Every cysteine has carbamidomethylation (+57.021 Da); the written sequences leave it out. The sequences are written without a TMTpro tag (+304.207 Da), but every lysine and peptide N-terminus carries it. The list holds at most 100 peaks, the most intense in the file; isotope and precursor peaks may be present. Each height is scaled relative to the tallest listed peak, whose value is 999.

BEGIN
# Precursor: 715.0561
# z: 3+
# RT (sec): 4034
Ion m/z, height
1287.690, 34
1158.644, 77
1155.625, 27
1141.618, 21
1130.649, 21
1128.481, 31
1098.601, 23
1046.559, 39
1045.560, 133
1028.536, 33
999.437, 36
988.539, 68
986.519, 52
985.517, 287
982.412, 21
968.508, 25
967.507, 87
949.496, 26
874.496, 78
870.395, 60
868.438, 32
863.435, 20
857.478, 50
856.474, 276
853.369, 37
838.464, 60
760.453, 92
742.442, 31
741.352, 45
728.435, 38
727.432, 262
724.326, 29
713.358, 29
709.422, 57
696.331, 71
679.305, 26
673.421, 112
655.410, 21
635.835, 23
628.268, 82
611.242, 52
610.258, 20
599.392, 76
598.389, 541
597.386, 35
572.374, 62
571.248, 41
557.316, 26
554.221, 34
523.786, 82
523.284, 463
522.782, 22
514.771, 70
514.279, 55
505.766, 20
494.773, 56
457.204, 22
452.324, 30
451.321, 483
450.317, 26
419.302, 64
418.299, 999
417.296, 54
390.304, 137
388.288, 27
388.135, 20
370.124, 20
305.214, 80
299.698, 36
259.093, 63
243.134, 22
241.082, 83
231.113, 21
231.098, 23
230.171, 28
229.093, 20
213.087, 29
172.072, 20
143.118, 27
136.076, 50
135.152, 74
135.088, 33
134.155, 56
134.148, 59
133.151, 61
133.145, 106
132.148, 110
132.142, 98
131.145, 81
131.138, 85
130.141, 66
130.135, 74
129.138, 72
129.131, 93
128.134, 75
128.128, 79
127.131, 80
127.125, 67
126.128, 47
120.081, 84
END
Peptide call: IPGTSNNGLEEEFK
Assignment confidence: very strong
Other candidates: -
Modifications: only the fixed ones
Elemental formula: C82[13C]14H153N19[15N]4O31
Theoretical neutral mass: 2142.1454 Da
Share of listed intensity explained: 78%
Backbone bonds with an ion: 12 of 13
Protein: Receptor-type tyrosine-protein phosphatase alpha (Ptpra, P18052)
Location: 552-565
Protein's organism: Mus musculus
Neutral mass: 2142.146 Da
Order not shown by the fragments: P2-G3
What each peak is:
ion	m/z
y1	451.321
y2	598.389
y2^2	299.698
y3	727.432
y4	856.474
y5	985.517
y6	1098.601
y7	1155.625
y13^2	863.435
b1	418.299
b3	572.374
b4	673.421
b5	760.453
b6	874.496
b7	988.539
b8	1045.560
b9	1158.644
b10	1287.690
y3-H2O	709.422
y4-H2O	838.464
y5-H2O	967.507
b4-H2O	655.410
b5-H2O	742.442
b8-NH3	1028.536
b9-NH3	1141.618
a1	390.304
a9	1130.649
internal NG	172.072
internal NN	229.093
internal EE-CO	231.098
internal EE-H2O	241.082
internal LE	243.134
internal EE	259.093
internal EEE-H2O	370.124
internal EEE	388.135
internal PGTSN	457.204
internal PGTSNN	571.248
imm(F)	120.081
cleaved tag	305.214
tag reporter	126.128
tag reporter	127.125
tag reporter	127.131
tag reporter	128.128
tag reporter	128.134
tag reporter	129.131
tag reporter	129.138
tag reporter	130.135
tag reporter	130.141
tag reporter	131.138
tag reporter	131.145
tag reporter	132.142
tag reporter	132.148
tag reporter	133.145
tag reporter	133.151
tag reporter	134.148
tag reporter	134.155
tag reporter	135.152
b1+i	419.302
y1+i	452.324
y2+i	599.392
y3+i	728.435
y4+i	857.478
y5-H2O+i	968.508
y5+i	986.519
b8+i	1046.559

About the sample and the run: Species sampled: Mus musculus. Experimental condition: extract: streptavidin-enriched biotinylated proteins; fraction: fraction 5. The peptides come from proteins digested with trypsin. The method of fragmentation was HCD.